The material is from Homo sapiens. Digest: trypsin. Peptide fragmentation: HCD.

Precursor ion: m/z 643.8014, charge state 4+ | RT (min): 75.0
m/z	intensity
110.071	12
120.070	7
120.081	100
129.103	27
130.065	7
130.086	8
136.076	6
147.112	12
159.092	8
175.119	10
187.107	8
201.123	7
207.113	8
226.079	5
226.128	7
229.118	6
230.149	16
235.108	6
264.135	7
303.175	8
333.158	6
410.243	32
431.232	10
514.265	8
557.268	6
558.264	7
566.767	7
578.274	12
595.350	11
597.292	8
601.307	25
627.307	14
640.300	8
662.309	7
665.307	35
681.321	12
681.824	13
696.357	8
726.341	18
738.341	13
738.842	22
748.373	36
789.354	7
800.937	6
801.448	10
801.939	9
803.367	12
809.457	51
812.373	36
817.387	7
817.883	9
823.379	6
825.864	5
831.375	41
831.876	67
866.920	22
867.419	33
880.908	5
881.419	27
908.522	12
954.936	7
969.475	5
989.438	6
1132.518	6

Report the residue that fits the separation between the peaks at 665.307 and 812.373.
Gap of 147.066 observed, consistent with residue mass 147.068 for phenylalanine (F).

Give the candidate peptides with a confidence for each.
LRDGDRFWWENEGVFSM(ox)QQR - 0.99

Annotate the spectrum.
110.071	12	unassigned
120.070	7	unassigned
120.081	100	immonium F
129.103	27	unassigned
130.065	7	unassigned
130.086	8	unassigned
136.076	6	unassigned
147.112	12	unassigned
159.092	8	immonium W
175.119	10	y1
187.107	8	unassigned
201.123	7	unassigned
207.113	8	unassigned
226.079	5	unassigned
226.128	7	unassigned
229.118	6	unassigned
230.149	16	unassigned
235.108	6	unassigned
264.135	7	unassigned
303.175	8	y2
333.158	6	y5 2+
410.243	32	unassigned
431.232	10	y3
514.265	8	unassigned
557.268	6	b5
558.264	7	unassigned
566.767	7	unassigned
578.274	12	y4
595.350	11	unassigned
597.292	8	unassigned
601.307	25	y5-CH4SO
627.307	14	unassigned
640.300	8	unassigned
662.309	7	unassigned
665.307	35	y5
681.321	12	b10 2+
681.824	13	b10 2+ iso1
696.357	8	unassigned
726.341	18	unassigned
738.341	13	b11 2+
738.842	22	b11 2+ iso1
748.373	36	y6-CH4SO
789.354	7	unassigned
800.937	6	unassigned
801.448	10	unassigned
801.939	9	unassigned
803.367	12	unassigned
809.457	51	unassigned
812.373	36	y6
817.387	7	unassigned
817.883	9	unassigned
823.379	6	unassigned
825.864	5	unassigned
831.375	41	b13 2+
831.876	67	b13 2+ iso1
866.920	22	unassigned
867.419	33	unassigned
880.908	5	b14 2+
881.419	27	unassigned
908.522	12	unassigned
954.936	7	unassigned
969.475	5	unassigned
989.438	6	b16-NH3 2+
1132.518	6	unassigned

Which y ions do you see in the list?
y1, y2, y3, y4, y5 and y6.

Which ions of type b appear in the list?
b5, b10, b11, b13 and b14.

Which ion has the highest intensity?
That peak, m/z 120.081, is immonium F: the immonium ion of phenylalanine.